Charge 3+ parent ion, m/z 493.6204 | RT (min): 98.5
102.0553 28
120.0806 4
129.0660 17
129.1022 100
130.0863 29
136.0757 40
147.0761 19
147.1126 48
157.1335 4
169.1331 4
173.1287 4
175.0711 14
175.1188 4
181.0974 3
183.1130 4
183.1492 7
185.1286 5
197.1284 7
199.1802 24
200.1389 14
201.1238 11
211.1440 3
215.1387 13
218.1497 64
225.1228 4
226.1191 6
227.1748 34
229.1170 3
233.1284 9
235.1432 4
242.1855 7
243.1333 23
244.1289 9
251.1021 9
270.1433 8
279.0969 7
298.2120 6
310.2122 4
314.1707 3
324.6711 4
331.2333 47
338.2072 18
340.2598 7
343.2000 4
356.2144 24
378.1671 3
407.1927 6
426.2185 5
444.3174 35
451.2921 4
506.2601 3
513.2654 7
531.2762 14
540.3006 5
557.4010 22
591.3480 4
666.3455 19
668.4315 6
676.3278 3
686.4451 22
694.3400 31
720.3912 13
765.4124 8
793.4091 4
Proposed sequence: SSLKDYVEILLAK
Confidence: almost certain
Molecular formula: C68H115N15O21
Theoretical neutral mass: 1477.8392 Da
Bond coverage: 9 of 12
Taxon: Priestia megaterium
Observed mass: 1477.839 Da
Fragment assignments:
102.06	imm E
129.10	y1-H2O
130.09	y1-NH3
136.08	imm Y
147.08	a2
147.11	y1
157.13	int(LA-CO)
175.07	b2
185.13	int(LA)
199.18	int(IL-CO)
200.14	y2-H2O
201.12	y2-NH3
215.14	int(EI-CO)
218.15	y2
225.12	int(EI-H2O)
227.17	int(IL)
229.12	int(VE)
242.19	int(LK)
243.13	int(EI)
244.13	int(KD)
251.10	int(DY-CO)
270.14	b3-H2O
279.10	int(DY)
298.21	int(LLA)
331.23	y3
340.26	int(ILL)
378.17	int(DYV)
407.19	int(KDY)
444.32	y4
506.26	int(KDYV)
513.27	b5-H2O
531.28	b5
557.40	y5
666.35	a6
668.43	y6-H2O
676.33	b6-H2O
686.45	y6
694.34	b6
765.41	a7
793.41	b7

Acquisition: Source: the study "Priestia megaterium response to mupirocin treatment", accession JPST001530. Sample species: Priestia megaterium NBRC 15308 = ATCC 14581. Conditions of this sample: strain: NBRC 15308 (ATCC 14581). Digestion enzyme: trypsin. Mass spectrometer: Q Exactive.